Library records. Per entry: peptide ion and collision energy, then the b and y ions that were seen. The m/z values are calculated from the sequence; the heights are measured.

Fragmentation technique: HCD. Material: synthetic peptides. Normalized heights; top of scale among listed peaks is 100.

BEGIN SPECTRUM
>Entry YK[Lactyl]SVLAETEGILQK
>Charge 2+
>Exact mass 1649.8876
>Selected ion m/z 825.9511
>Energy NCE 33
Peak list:
1287.715|100 <y12+>
1200.683|27 <y11+>
1101.615|75 <y10+>
988.531|73 <y9+>
917.494|37 <y8+>
788.451|28 <y7+>
734.408|4 <b6+>
687.404|14 <y6+>
558.361|39 <y5+>
550.287|8 <b4+>
501.340|10 <y4+>
451.219|60 <b3+>
388.255|45 <y3+>
364.187|96 <b2+>
275.171|19 <y2+>
147.113|20 <y1+>
END SPECTRUM

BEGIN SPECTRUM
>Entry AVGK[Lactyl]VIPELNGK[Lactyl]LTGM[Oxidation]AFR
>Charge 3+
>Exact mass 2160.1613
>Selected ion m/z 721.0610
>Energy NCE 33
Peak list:
1068.551|14 <y9+>
866.498|13 <b8+>
811.413|77 <y7+>
698.329|100 <y6+>
640.403|37 <b6+>
597.281|46 <y5+>
527.319|48 <b5+>
428.250|49 <b4+>
406.210|36 <y7++>
393.224|9 <y3+>
322.187|12 <y2+>
228.134|25 <b3+>
175.119|68 <y1+>
171.113|67 <b2+>
END SPECTRUM

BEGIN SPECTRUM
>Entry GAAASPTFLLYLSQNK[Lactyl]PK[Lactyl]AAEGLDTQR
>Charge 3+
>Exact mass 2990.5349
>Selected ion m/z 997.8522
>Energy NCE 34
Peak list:
1899.977|1 <y16+>
1786.893|3 <y15+>
1699.861|1 <y14+>
1571.802|5 <y13+>
1534.790|1 <b15+>
1457.759|6 <y12+>
1420.747|1 <b14+>
1257.643|100 <y11+>
1205.656|1 <b12+>
1160.591|8 <y10+>
1092.572|3 <b11+>
960.474|27 <y9+>
950.492|1 <y16++>
929.509|4 <b10+>
889.437|23 <y8+>
818.400|12 <y7+>
816.425|3 <b9+>
729.383|4 <y12++>
703.341|1 <b8+>
689.358|20 <y6+>
632.336|2 <y5+>
629.325|18 <y11++>
580.799|1 <y10++>
556.273|1 <b7+>
519.252|7 <y4+>
455.225|1 <b6+>
404.225|19 <y3+>
358.172|6 <b5+>
303.178|2 <y2+>
271.140|4 <b4+>
200.103|12 <b3+>
175.119|5 <y1+>
136.074|3 <imm Y>
129.066|3 <b2+>
END SPECTRUM

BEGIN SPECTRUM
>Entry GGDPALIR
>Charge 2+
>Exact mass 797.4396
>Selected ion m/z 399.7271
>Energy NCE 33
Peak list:
684.404|3 <y6+>
569.377|96 <y5+>
472.324|100 <y4+>
401.287|47 <y3+>
342.706|2 <y6++>
327.130|1 <b4+>
288.203|18 <y2+>
285.192|61 <y5++>
230.077|14 <b3+>
175.119|38 <y1+>
115.050|23 <b2+>
END SPECTRUM

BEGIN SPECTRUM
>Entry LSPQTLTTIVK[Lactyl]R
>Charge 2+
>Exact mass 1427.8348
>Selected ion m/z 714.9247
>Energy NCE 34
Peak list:
1228.726|16 <y10+>
1131.673|17 <y9+>
1003.615|100 <y8+>
902.567|43 <y7+>
789.483|67 <y6+>
688.435|29 <y5+>
640.366|2 <b6+>
614.867|27 <y10++>
587.388|10 <y4+>
566.340|2 <y9++>
527.282|2 <b5+>
474.303|15 <y3+>
426.235|2 <b4+>
375.235|7 <y2+>
298.176|4 <b3+>
201.123|6 <b2+>
175.119|28 <y1+>
END SPECTRUM

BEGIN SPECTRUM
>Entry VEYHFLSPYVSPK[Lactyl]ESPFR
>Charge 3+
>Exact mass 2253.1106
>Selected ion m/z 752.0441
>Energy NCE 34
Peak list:
1378.700|1 <y11+>
1322.642|2 <b11+>
1281.647|2 <y10+>
1235.609|4 <b10+>
1136.541|25 <b9+>
1118.584|11 <y9+>
1019.516|61 <y8+>
973.478|3 <b8+>
932.484|100 <y7+>
876.425|29 <b7+>
835.431|23 <y6+>
789.393|17 <b6+>
733.370|1 <y12++>
689.854|1 <y11++>
676.309|20 <b5+>
661.824|1 <b11++>
635.315|28 <y5+>
618.308|1 <b10++>
568.774|2 <b9++>
529.241|12 <b4+>
510.261|11 <y8++>
506.272|23 <y4+>
487.243|10 <b8++>
466.745|59 <y7++>
438.716|1 <b7++>
419.240|9 <y3+>
418.219|2 <y6++>
392.182|1 <b3+>
322.187|1 <y2+>
229.118|4 <b2+>
210.124|1 <y3++>
175.119|9 <y1+>
END SPECTRUM